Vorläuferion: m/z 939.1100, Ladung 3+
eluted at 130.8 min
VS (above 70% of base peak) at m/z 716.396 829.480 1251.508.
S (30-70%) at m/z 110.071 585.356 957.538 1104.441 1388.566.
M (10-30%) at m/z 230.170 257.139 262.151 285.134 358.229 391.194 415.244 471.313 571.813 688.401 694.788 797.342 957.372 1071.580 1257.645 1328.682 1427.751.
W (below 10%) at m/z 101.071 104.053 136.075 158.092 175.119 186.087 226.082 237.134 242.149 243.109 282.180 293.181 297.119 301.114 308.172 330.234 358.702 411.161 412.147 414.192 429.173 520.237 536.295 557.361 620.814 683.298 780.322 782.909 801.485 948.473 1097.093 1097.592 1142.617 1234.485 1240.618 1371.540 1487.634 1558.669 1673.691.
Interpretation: (+229.16)-QLNMIQNADAVHFFC(+57.02)NYEESR
Reliability: 0.99
Alternative assignments: none
Mods: a TMT 6/10/11-plex tag on the N-terminus and carbamidomethylation on C15; Formula: C119[13C]4H184N33[15N]O38S2; Precursor mass error: +0.9 ppm; Explained intensity: 91%; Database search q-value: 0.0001; Source protein: 4-aminobutyrate aminotransferase, mitochondrial (ABAT, A0ABI7WPM3); Location: 61-81; Precursor neutral mass: 2814.308 Da; Order not shown by the fragments: none
Annotated peaks: imm(Q) at 101.071; imm(M) at 104.053; imm(H) at 110.071; imm(Y) at 136.075; y1-NH3+ at 158.092; y1+ at 175.119; internal-NA at 186.087; cleaved tag at 230.170; internal-VH at 237.134; internal-IQ at 242.149; internal-QN at 243.109; internal-HF-CO at 257.139; y2+ at 262.151; internal-HF at 285.134; internal-NAD at 301.114; internal-AVH at 308.172; a1+ at 330.234; b1+ at 358.229; y3+ at 391.194; internal-QNAD at 429.173; b2+ at 471.313; y4+ at 520.237; a3+ at 557.361; b3+ at 585.356; y5+ at 683.298; a4+ at 688.401; y10++ at 694.788; b4+ at 716.396; y6-NH3+ at 780.322; b12++ at 782.909; y6+ at 797.342; a5+ at 801.485; b5+ at 829.480; y7+ at 957.372; b6+ at 957.538; b7+ at 1071.580; y8+ at 1104.441; b8+ at 1142.617; y9-NH3+ at 1234.485; b9-NH3+ at 1240.618; y9+ at 1251.508; b9+ at 1257.645; b10+ at 1328.682; y10-NH3+ at 1371.540; y10+ at 1388.566; b11+ at 1427.751; y11+ at 1487.634; y12+ at 1558.669; y13+ at 1673.691

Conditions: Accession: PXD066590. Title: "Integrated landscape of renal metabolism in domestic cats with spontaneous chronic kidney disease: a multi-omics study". Material from Felis catus was analysed. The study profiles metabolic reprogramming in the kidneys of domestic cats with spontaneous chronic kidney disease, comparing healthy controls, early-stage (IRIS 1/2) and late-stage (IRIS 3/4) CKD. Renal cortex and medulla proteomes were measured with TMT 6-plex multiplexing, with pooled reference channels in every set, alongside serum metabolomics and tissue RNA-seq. Proteolysis was carried out with trypsin. Data were collected on Orbitrap Fusion Lumos.